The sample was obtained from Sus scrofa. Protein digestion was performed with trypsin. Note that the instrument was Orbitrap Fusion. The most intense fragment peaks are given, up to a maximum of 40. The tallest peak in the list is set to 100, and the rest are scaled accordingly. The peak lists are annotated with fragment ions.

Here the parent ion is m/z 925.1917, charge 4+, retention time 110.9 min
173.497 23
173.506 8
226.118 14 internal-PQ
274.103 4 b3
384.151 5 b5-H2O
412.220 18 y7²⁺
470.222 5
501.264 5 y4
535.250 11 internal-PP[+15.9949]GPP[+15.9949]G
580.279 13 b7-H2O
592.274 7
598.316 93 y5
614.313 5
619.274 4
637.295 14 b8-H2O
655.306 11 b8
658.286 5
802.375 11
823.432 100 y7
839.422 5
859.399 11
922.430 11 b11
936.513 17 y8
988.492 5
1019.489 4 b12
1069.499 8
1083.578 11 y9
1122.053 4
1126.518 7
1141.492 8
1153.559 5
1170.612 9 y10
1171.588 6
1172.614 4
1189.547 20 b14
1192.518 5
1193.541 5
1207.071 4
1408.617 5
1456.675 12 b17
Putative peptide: TGDAGPVGPP[+15.9949]GPP[+15.9949]GPP[+15.9949]GPP[+15.9949]GPPSGGFDFSFLPQPPQEK
Match confidence: very low
Observed mass: 3696.738 Da